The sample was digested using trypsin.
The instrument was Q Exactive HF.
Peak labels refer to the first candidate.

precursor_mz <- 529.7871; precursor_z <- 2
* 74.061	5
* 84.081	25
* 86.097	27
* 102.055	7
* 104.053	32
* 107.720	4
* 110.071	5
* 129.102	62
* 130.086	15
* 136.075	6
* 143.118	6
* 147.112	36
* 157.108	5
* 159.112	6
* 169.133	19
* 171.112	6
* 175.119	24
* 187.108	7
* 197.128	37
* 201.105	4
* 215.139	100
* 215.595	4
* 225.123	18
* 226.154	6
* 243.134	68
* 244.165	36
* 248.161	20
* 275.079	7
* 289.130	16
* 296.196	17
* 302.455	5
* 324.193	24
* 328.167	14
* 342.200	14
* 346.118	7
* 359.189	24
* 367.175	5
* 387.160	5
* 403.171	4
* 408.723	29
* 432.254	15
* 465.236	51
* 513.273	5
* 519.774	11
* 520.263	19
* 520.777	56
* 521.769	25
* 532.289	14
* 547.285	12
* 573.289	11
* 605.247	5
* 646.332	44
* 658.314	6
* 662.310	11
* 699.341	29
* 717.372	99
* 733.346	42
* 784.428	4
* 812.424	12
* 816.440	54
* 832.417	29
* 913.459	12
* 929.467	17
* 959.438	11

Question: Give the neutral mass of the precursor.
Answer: Neutral mass: 1057.560 Da; formula: (m/z − 1.00728) × 2.

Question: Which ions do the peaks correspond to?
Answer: 84.081 [K-NH3 immonium] | 86.097 [L/I immonium] | 102.055 [a1] | 129.102 [y1-H2O] | 130.086 [y1-NH3] | 143.118 [int. VA-CO] | 147.112 [y1] | 171.112 [int. VA] | 215.139 [a2] | 225.123 [b2-H2O] | 226.154 [y2-H2O] | 243.134 [b2] | 244.165 [y2] | 275.079 [int. NC[+57.0215]] | 289.130 [int. C[+57.0215]K] | 324.193 [b3-H2O] | 342.200 [b3] | 346.118 [int. ANC[+57.0215]] | 359.189 [y6++] | 408.723 [y7++] | 520.777 [p-H2O++] | 532.289 [y4] | 646.332 [y5] | 717.372 [y6] | 816.440 [y7]

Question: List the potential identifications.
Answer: ELVANC[+57.0215]KPK
ID confidence: 99%

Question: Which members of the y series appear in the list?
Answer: y1, y2, y4, y5, y6 and y7.

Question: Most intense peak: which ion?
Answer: m/z 215.139 is labelled a2, which refers to the first 2 residues (EL), charge 1+, minus CO.

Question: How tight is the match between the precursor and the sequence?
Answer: m/z (calc) = 529.7868; error = +0.6 ppm.

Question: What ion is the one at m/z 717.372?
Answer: Peak m/z 717.372 -> y6: the last 6 residues (ANCKPK), charge 1+.